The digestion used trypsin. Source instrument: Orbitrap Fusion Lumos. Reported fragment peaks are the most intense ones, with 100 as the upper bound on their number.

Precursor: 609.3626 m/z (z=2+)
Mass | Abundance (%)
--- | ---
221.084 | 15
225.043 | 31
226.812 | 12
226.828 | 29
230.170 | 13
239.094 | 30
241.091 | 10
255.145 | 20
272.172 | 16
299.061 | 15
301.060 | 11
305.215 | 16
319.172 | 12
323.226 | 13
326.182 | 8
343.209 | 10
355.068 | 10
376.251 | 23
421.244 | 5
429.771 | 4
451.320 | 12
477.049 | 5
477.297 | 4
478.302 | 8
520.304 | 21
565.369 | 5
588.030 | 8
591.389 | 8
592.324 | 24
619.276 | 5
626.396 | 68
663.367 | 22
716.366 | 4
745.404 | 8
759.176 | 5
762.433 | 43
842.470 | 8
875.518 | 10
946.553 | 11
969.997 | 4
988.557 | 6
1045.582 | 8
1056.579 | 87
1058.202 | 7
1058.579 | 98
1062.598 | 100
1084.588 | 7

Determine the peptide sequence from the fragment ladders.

The 2+ precursor at m/z 609.3626 corresponds to a neutral mass of 1216.711 Da.

In the y series, reading runs from the C-terminus and begins at water plus a proton (19.018):
y2 272.172: +253.154 = a mass that would fit P + R
y3 343.209: +71.037 = A
y(n) 626.396: +283.187 = an unread stretch
y(n) 842.470: +216.074 = a mass that would fit C + L/I, or D + T, or E + S
How far from the last y ion to MH+? 375.25 = A with the terminal +304.21

From the N-terminus, the b series, with one proton (1.007) as its origin:
b1 376.251: +375.244 = A with the terminal +304.21
b2 477.297: +101.046 = T
b3 592.324: +115.027 = D
b4 663.367: +71.043 = A
b5 762.433: +99.066 = V
b6 875.518: +113.085 = L/I
b7 946.553: +71.035 = A
The last b ion falls 253.15 short of MH+ minus water, which corresponds to a mass that would fit P + R

The steps fix (tmtpro)-ATDAVLA[gap 253.154], where a mass stands for residues that they leave open. L stands for leucine or isoleucine, which have the same mass.

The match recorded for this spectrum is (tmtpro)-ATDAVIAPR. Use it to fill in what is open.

- PR: calculated 253.154, observed 253.154
Calculated mass 1216.710 Da; observed 1216.711 Da.

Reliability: confident
Marked peaks: 626.396 y6; 762.433 b5; 592.324 b3; 376.251 b1; 663.367 b4; 255.145 y2-NH3; 272.172 y2; 305.215 intact tag; 946.553 b7; 343.209 y3; 875.518 b6; 842.470 y8; 326.182 y3-NH3; 477.297 b2